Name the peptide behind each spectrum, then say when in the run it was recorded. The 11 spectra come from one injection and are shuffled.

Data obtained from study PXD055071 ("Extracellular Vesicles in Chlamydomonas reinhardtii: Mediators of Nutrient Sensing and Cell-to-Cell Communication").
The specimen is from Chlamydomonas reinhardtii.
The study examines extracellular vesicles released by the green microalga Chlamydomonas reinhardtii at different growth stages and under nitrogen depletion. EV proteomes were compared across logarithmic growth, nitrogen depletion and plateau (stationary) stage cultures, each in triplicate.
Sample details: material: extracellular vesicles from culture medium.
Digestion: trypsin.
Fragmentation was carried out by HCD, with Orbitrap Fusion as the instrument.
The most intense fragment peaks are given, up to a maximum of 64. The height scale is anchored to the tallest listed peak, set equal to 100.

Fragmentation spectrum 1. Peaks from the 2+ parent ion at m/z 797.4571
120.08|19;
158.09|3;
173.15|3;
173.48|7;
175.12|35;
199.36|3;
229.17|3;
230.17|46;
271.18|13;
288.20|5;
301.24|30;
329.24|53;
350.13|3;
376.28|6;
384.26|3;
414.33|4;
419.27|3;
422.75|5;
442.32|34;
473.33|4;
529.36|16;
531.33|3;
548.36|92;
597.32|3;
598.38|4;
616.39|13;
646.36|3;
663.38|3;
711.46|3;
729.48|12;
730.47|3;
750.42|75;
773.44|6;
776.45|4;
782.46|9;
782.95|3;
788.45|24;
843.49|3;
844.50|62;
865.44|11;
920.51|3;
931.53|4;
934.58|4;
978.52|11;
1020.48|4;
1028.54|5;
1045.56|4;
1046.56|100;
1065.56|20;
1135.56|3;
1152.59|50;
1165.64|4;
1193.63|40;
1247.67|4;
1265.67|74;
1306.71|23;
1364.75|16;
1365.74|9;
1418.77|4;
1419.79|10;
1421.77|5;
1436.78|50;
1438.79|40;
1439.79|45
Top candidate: (+229.16)-VLSSLDSDFIIR
ID confidence: confident, 99%
Fragment assignments:
120.08	imm. F
158.09	y1-NH3
175.12	y1
230.17	cleaved tag
271.18	y2-NH3
288.20	y2
301.24	a1
329.24	b1
350.13	internal-SDF
384.26	y3-NH3
414.33	a2
442.32	b2
529.36	b3
531.33	y4-NH3
548.36	y4
598.38	b4-H2O
616.39	b4
646.36	y5-NH3
663.38	y5
711.46	b5-H2O
729.48	b5
750.42	y6
788.45	p-H2O(2+)
844.50	b6
865.44	y7
931.53	b7
978.52	y8
1028.54	b8-H2O
1046.56	b8
1065.56	y9
1135.56	y10-NH3
1152.59	y10
1165.64	a9
1193.63	b9
1247.67	y11-H2O
1265.67	y11
1306.71	b10
1419.79	b11
RT (min): 33.5

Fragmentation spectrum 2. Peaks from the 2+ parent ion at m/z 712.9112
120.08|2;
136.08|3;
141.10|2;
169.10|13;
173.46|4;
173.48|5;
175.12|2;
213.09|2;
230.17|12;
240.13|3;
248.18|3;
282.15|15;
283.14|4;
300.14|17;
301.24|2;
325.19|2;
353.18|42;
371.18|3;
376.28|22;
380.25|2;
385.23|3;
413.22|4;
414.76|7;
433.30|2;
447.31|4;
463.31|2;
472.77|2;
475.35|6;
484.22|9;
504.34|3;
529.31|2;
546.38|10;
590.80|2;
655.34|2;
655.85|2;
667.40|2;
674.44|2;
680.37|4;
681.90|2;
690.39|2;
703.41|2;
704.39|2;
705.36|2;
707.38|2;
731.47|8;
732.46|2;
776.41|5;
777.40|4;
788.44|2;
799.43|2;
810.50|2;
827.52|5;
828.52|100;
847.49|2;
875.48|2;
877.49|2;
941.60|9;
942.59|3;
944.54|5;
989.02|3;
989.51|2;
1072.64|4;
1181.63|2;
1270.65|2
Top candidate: (+42.01)-AAPAMLPGQAVK(+229.16)
ID confidence: confident, 99%
Fragment assignments:
141.10	internal-AP-CO
169.10	internal-AP
230.17	cleaved tag
240.13	internal-APA
282.15	b3
283.14	internal-PGQ
300.14	internal-PAM
325.19	a4
353.18	b4
371.18	internal-APAM
376.28	y1
413.22	internal-PAML
414.76	y6(2+)
475.35	y2
484.22	b5
546.38	y3
674.44	y4
704.39	p-NH3(2+)
731.47	y5
828.52	y6
941.60	y7
1072.64	y8
RT (min): 24.1

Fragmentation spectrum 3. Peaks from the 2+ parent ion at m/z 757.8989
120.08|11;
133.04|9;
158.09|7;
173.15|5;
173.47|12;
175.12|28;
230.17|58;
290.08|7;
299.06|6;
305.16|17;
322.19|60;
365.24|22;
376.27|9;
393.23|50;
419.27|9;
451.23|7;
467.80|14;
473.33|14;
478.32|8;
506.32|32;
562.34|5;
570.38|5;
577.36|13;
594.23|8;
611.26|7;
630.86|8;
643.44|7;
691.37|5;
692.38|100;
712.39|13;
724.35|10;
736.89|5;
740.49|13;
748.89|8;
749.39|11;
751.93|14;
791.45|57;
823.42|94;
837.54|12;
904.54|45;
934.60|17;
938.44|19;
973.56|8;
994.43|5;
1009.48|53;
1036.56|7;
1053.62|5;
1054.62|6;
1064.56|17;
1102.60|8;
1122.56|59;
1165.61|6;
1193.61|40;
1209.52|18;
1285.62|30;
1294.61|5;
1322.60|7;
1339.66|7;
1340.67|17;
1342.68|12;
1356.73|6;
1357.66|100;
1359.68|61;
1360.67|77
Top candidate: (+229.16)-YIADVLC(+57.02)EFR
ID confidence: confident, 99%
Fragment assignments:
120.08	imm. F
133.04	imm. C(cam)
158.09	y1-NH3
175.12	y1
230.17	cleaved tag
290.08	internal-C(+57.02)E
305.16	y2-NH3
322.19	y2
365.24	a1
393.23	b1
451.23	y3
478.32	a2
506.32	b2
577.36	b3
594.23	y4-NH3
611.26	y4
692.38	b4
724.35	y5
748.89	p-H2O(2+)
749.39	p-NH3(2+)
791.45	b5
823.42	y6
904.54	b6
938.44	y7
1009.48	y8
1064.56	b7
1122.56	y9
1165.61	a8
1193.61	b8
1340.67	b9
RT (min): 34.0

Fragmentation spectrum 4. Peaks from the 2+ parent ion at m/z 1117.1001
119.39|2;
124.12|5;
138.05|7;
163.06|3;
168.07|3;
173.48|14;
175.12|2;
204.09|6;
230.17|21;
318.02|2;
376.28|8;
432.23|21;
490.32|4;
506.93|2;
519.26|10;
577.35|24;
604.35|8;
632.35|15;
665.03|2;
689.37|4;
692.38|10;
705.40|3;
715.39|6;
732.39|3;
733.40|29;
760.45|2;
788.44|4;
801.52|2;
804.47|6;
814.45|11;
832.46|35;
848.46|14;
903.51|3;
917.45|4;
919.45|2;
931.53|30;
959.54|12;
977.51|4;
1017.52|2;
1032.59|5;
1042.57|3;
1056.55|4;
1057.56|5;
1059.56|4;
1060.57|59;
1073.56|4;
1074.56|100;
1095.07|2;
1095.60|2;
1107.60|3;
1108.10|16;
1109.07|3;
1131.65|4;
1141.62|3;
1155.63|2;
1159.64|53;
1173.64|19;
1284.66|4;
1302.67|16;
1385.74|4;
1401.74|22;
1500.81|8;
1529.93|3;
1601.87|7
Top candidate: (+229.16)-SDSLTVVEVPEGVDSNK(+229.16)
ID confidence: confident, 99%
Fragment assignments:
230.17	cleaved tag
376.28	y1
432.23	b2
490.32	y2
519.26	b3
577.35	y3
604.35	a4
632.35	b4
692.38	y4
705.40	a5
715.39	b5-H2O
733.40	b5
804.47	a6
814.45	b6-H2O
832.46	b6
848.46	y6
931.53	b7
977.51	y7
1032.59	a8
1042.57	b8-H2O
1056.55	y8-H2O
1057.56	y8-H2O isotope
1060.57	b8
1074.56	y8
1108.10	p-H2O(2+)
1131.65	a9
1141.62	b9-H2O
1155.63	y9-H2O
1159.64	b9
1173.64	y9
1284.66	y10-H2O
1302.67	y10
1385.74	b11
1401.74	y11
1500.81	y12
1601.87	y13
RT (min): 24.8

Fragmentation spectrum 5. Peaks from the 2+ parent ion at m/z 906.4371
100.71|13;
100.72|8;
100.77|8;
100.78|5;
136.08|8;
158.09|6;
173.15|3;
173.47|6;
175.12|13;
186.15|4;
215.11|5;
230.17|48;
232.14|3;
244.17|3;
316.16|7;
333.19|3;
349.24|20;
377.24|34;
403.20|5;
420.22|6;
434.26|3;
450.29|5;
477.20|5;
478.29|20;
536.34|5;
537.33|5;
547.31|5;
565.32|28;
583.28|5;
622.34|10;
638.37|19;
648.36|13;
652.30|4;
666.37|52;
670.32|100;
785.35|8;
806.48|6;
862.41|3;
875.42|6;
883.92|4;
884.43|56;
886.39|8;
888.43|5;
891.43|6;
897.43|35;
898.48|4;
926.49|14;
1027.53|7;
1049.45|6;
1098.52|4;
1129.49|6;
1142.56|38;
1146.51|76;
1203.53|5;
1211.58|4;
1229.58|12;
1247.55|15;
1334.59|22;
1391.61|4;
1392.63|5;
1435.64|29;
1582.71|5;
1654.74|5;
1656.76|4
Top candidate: (+229.16)-FTSTPYTDSYSTGR
ID confidence: confident, 99%
Fragment assignments:
136.08	imm. Y
158.09	y1-NH3
175.12	y1
215.11	y2-NH3
230.17	cleaved tag
232.14	y2
316.16	y3-NH3
333.19	y3
349.24	a1
377.24	b1
403.20	y4-NH3
420.22	y4
450.29	a2
477.20	internal-PYTD
478.29	b2
537.33	a3
547.31	b3-H2O
565.32	b3
583.28	y5
638.37	a4
648.36	b4-H2O
652.30	y6-H2O
666.37	b4
670.32	y6
785.35	y7
886.39	y8
897.43	p-H2O(2+)
926.49	b6
1027.53	b7
1049.45	y9
1142.56	b8
1146.51	y10
1211.58	b9-H2O
1229.58	b9
1247.55	y11
1334.59	y12
1435.64	y13
RT (min): 17.6

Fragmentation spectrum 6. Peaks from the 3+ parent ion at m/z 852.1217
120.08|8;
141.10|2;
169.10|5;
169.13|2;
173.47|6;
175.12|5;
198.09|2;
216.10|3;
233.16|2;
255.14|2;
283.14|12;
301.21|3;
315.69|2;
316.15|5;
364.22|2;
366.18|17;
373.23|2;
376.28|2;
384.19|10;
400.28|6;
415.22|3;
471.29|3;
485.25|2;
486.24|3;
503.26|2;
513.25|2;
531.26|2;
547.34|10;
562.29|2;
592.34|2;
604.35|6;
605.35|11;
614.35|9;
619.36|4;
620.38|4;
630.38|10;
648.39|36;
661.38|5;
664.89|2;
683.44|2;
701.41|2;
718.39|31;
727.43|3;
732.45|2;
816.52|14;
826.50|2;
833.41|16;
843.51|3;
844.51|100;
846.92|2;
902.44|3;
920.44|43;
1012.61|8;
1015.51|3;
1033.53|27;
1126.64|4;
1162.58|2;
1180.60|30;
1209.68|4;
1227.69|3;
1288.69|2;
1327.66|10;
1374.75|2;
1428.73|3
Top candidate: (+229.16)-AVFTPVPANTFFLSDGGGGTTLR
ID confidence: confident, 99%
Fragment assignments:
120.08	imm. F
141.10	internal-PA-CO
169.10	internal-PA
175.12	y1
198.09	internal-NT-H2O
216.10	internal-NT
283.14	internal-PAN
301.21	b1
316.15	internal-LSD
384.19	internal-PANT
400.28	b2
531.26	internal-PANTF
547.34	b3
604.35	y6
630.38	b4-H2O
648.39	b4
718.39	y8
727.43	b5-H2O
816.52	a6
826.50	b6-H2O
833.41	y9
844.51	b6
846.92	y17-H2O(2+)
902.44	y10-H2O
920.44	y10
1012.61	b8
1015.51	y11-H2O
1033.53	y11
1126.64	b9
1162.58	y12-H2O
1180.60	y12
1209.68	b10-H2O
1227.69	b10
1327.66	y13
1374.75	b11
1428.73	y14
RT (min): 34.7

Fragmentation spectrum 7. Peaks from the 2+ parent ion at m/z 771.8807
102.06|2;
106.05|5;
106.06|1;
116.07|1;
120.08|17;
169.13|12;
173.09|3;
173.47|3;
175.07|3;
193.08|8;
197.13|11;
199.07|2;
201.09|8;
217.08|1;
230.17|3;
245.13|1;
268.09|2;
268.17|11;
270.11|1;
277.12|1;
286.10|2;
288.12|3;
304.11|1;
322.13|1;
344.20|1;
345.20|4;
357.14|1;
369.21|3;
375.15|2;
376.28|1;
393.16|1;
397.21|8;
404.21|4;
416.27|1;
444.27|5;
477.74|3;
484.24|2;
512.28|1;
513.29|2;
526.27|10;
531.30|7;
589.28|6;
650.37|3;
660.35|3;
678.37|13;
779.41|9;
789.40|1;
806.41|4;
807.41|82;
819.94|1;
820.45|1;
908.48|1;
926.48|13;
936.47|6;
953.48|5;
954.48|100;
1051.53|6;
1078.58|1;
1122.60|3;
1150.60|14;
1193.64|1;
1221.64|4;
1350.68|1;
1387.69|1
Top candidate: (+229.16)-DVSFEFPVAESS
ID confidence: confident, 99%
Fragment assignments:
102.06	imm. E
106.05	y1
120.08	imm. F
169.13	internal-PV-CO
173.09	internal-AE-CO
175.07	y2-H2O
193.08	y2
197.13	internal-PV
199.07	internal-ES-H2O
201.09	internal-AE
217.08	internal-ES
230.17	cleaved tag
245.13	internal-FP
268.17	internal-PVA
270.11	internal-AES-H2O
277.12	internal-FE
288.12	internal-AES
304.11	y3-H2O
322.13	y3
344.20	internal-FPV
345.20	b1
375.15	y4-H2O
393.16	y4
397.21	internal-PVAE
416.27	a2
444.27	b2
484.24	internal-PVAES
513.29	b3-H2O
531.30	b3
589.28	y6
650.37	a4
660.35	b4-H2O
678.37	b4
779.41	a5
789.40	b5-H2O
807.41	b5
926.48	a6
936.47	b6-H2O
954.48	b6
1051.53	b7
1122.60	a8
1150.60	b8
1193.64	a9
1221.64	b9
1350.68	b10
RT (min): 30.9

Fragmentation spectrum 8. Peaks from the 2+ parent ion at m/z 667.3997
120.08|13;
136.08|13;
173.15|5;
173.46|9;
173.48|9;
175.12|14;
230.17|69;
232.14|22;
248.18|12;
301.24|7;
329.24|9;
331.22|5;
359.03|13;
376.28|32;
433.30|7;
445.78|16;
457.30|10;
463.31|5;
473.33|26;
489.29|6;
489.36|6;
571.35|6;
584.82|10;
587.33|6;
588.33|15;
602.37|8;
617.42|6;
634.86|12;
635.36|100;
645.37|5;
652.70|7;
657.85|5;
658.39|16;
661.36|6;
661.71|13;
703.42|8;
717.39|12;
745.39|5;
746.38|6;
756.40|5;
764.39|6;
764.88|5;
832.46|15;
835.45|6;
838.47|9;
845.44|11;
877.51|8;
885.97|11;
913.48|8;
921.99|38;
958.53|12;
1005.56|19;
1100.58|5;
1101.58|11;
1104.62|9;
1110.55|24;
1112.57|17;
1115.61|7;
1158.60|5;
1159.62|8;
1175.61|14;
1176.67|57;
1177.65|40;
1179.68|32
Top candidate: (+229.16)-VQMEQLK(+229.16)
ID confidence: confident, 99%
Fragment assignments:
230.17	cleaved tag
301.24	a1
329.24	b1
376.28	y1
457.30	b2
489.36	y2
588.33	b3
617.42	y3
658.39	p-H2O(2+)
717.39	b4
845.44	b5
877.51	y5
958.53	b6
1005.56	y6
RT (min): 18.8

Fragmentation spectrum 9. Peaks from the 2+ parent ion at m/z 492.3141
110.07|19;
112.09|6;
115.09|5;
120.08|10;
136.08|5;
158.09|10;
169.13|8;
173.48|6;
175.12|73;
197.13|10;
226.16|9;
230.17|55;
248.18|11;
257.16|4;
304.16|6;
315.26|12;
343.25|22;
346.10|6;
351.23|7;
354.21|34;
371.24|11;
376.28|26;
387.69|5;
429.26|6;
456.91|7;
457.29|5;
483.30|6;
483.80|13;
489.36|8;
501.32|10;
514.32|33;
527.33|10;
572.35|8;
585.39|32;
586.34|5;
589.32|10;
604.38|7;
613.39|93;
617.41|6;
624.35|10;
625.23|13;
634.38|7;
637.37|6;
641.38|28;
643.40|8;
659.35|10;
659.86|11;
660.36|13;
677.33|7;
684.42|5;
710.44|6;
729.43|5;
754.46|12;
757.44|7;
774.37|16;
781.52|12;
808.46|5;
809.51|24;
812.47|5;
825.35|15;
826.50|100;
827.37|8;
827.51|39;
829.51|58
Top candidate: (+229.16)-LNGVPVR
ID confidence: confident, 98%
Fragment assignments:
112.09	imm. R-NH3
158.09	y1-NH3
175.12	y1
230.17	cleaved tag
257.16	y2-NH3
315.26	a1
343.25	b1
354.21	y3-NH3
371.24	y3
457.29	b2
483.30	p-H2O(2+)
483.80	p-NH3(2+)
514.32	b3
527.33	y5
585.39	a4
613.39	b4
624.35	y6-NH3
641.38	y6
710.44	b5
781.52	a6
809.51	b6
RT (min): 14.9

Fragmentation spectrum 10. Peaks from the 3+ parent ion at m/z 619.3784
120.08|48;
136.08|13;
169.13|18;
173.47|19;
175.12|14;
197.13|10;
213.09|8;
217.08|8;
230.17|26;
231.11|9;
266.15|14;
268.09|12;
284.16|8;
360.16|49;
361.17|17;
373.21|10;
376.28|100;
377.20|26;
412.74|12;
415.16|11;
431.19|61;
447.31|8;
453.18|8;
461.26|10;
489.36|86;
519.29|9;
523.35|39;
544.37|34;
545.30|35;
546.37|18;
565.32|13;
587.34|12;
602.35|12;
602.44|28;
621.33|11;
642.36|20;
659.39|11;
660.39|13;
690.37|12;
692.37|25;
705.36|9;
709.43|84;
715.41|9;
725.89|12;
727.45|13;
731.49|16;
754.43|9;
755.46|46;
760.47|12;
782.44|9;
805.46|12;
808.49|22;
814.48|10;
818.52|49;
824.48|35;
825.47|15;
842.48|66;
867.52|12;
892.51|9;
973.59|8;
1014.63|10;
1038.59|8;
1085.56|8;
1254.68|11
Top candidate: (+229.16)-LSDPISPVSEILK(+229.16)
ID confidence: confident, 99%
Fragment assignments:
230.17	cleaved tag
266.15	internal-SPV-H2O
284.16	internal-SPV
376.28	y1
489.36	y2
602.44	y3
642.36	b4
727.45	a5
731.49	y4
755.46	b5
818.52	y5
824.48	b6-H2O
842.48	b6
1014.63	y7
1038.59	b8
1254.68	b10
RT (min): 33.4

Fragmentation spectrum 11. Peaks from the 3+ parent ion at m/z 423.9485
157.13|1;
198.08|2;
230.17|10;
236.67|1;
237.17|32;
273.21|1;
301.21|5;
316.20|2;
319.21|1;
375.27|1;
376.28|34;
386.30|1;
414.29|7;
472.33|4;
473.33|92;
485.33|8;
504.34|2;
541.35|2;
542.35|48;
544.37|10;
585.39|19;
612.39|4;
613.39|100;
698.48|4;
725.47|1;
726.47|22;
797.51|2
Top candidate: (+229.16)-ALAGALAPK(+229.16)
ID confidence: confident, 99%
Fragment assignments:
230.17	cleaved tag
237.17	y2(2+)
273.21	a1
301.21	b1
376.28	y1
414.29	b2
473.33	y2
485.33	b3
542.35	b4
544.37	y3
585.39	a5
613.39	b5
698.48	a6
726.47	b6
797.51	b7
RT (min): 21.4